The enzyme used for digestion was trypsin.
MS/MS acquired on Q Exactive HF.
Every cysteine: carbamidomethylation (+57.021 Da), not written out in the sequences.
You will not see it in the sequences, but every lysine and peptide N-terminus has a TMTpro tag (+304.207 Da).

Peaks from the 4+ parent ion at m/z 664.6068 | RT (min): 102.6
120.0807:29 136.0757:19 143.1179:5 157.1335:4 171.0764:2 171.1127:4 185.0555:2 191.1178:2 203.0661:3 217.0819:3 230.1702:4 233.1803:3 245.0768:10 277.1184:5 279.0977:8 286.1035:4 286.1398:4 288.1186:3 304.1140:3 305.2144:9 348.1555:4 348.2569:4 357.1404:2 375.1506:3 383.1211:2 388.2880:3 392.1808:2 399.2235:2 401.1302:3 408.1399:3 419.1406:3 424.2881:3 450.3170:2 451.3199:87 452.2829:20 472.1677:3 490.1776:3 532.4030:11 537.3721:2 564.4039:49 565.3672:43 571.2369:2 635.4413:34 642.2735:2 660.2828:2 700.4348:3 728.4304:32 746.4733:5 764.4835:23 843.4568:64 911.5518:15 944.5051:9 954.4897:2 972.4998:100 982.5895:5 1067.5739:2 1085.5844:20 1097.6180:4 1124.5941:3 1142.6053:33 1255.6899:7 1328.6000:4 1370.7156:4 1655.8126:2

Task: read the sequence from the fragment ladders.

The 4+ precursor ion, m/z 664.6068, has neutral mass 2654.398 Da.

y ions, from the C-terminus, starting at water plus a proton (19.018):
y1 451.3199: +432.3021 = K(+304.21)
y2 564.4039: +113.0840 = L/I
y3 635.4413: +71.0374 = A
y4 764.4835: +129.0422 = E
y5 911.5518: +147.0683 = F
y6 982.5895: +71.0377 = A
y7 1097.6180: +115.0285 = D
Going from the last y ion to the whole peptide (MH+): 1557.79 = an unresolved gap

b series from the N-terminal end, starting value H+ (1.007):
b1 452.2829: +451.2756 = F with the terminal +304.21
b2 565.3672: +113.0843 = L/I
b3 728.4304: +163.0632 = Y
b4 843.4568: +115.0264 = D
b5 972.4998: +129.0430 = E
b6 1085.5844: +113.0846 = L/I
b7 1142.6053: +57.0209 = G
b8 1255.6899: +113.0846 = L/I
b9 1370.7156: +115.0257 = D

Joining the ladders at b 1370.7156 and y 1097.6180: 188.08 = perhaps G + M, or S + T (order unknown)

Result: FLYDELGLD<188.08>DAFEALK, incomplete where a mass is shown. Read L as L or I.

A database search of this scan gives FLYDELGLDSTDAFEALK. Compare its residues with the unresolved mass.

188.08 Da is ST, whose residues add up to 188.080.
Whole peptide: calculated 2654.398 Da, measured 2654.398.

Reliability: confident
Fragment annotation: 120.0807 (imm(F)) | 136.0757 (imm(Y)) | 143.1179 (int LG-CO) | 171.1127 (int LG) | 185.0555 (int DS-H2O) | 203.0661 (int DS) | 217.0819 (int TD) | 245.0768 (int DE) | 277.1184 (int FE) | 279.0977 (int YD) | 286.1035 (int DST-H2O) | 286.1398 (int GLD) | 288.1186 (int TDA) | 304.1140 (int DST) | 305.2144 (intact tag) | 348.1555 (int AFE) | 375.1506 (int STDA) | 392.1808 (int LYD) | 399.2235 (int LGLD) | 408.1399 (int YDE) | 419.1406 (int DSTD) | 424.2881 (a1) | 451.3199 (y1) | 452.2829 (b1) | 537.3721 (a2) | 564.4039 (y2) | 565.3672 (b2) | 635.4413 (y3) | 700.4348 (a3) | 728.4304 (b3) | 746.4733 (y4-H2O) | 764.4835 (y4) | 843.4568 (b4) | 911.5518 (y5) | 944.5051 (a5) | 954.4897 (b5-H2O) | 972.4998 (b5) | 982.5895 (y6) | 1067.5739 (b6-H2O) | 1085.5844 (b6) | 1097.6180 (y7) | 1124.5941 (b7-H2O) | 1142.6053 (b7) | 1255.6899 (b8) | 1370.7156 (b9) | 1655.8126 (b12-H2O)